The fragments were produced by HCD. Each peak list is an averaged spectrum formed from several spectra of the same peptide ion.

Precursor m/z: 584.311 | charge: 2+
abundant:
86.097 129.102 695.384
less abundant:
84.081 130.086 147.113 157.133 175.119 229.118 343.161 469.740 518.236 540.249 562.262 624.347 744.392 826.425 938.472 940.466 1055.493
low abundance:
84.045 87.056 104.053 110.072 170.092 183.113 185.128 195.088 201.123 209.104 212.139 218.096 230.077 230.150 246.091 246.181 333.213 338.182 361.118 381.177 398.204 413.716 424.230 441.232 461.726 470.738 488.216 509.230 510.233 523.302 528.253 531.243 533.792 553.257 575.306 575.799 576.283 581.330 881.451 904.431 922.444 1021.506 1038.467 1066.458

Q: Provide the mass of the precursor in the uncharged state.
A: That works out to 1166.607 Da: (m/z − 1.00728) × 2.

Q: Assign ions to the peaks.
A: 129.102 y(1)-18 | 938.472 y(8) | 147.113 y(1) | 84.081 K-17 immonium | 130.086 y(1)-17 | 744.392 y(6) | 469.740 y(8)^2 | 230.150 b(2) | 533.792 y(9)^2 | 110.072 H immonium | 581.330 y(5) | 246.181 y(2) | 881.451 y(7) | 575.306 precursor-18^2 | 441.232 y(7)^2 | 922.444 b(8) | 333.213 y(3) | 212.139 b(2)-18 | 461.726 b(8)^2 | 1021.506 b(9) | 424.230 b(4) | 904.431 b(8)-18 | 575.799 precursor-17^2

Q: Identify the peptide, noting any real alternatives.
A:
1. TKGHYTFSVK (prob. 99%)